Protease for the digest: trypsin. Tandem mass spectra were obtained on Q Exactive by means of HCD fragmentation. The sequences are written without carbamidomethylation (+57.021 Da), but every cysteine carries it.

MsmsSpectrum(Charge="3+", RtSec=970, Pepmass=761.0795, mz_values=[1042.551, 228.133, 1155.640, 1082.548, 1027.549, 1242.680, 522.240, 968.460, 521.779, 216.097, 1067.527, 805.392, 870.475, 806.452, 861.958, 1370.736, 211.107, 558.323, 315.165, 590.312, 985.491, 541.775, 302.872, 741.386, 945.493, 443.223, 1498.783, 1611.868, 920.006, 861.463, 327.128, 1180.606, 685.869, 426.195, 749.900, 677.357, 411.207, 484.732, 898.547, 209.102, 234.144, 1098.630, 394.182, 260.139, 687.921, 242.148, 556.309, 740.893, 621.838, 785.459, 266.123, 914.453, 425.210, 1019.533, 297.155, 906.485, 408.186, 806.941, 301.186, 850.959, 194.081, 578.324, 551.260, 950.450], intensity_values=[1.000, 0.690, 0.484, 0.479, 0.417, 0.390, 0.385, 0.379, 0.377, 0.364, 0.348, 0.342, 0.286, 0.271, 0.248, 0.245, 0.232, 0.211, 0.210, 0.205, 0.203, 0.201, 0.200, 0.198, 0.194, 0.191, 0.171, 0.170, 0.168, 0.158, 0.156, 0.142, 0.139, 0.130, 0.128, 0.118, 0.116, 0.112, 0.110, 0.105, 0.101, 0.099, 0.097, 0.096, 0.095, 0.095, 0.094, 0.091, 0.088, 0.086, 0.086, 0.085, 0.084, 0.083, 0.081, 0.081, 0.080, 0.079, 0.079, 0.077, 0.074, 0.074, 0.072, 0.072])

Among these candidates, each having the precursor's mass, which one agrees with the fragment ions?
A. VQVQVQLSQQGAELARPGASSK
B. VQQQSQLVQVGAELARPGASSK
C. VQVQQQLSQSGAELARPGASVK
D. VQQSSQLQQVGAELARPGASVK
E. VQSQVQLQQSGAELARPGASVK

E fits best.

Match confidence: confident, 99%
Fragment ions: y6 at 558.323, y8 at 785.459, y9 at 898.547, y11 at 1098.630, y12 at 1155.640, y12++ at 578.324, y13 at 1242.680, y13++ at 621.838, y14 at 1370.736, y14++ at 685.869, y15 at 1498.783, y15++ at 749.900, y16 at 1611.868, y16++ at 806.452, y17++ at 870.475, y18++ at 920.006, y20++ at 1027.549, b2 at 228.133, b3 at 315.165, b4 at 443.223, y14-NH3++ at 677.357, y15-H2O++ at 740.893, y15-NH3++ at 741.386, y17-H2O++ at 861.463, y17-NH3++ at 861.958, b2-NH3 at 211.107, b3-H2O at 297.155, b4-H2O at 425.210, b4-NH3 at 426.195, QS internal at 216.097, QL internal at 242.148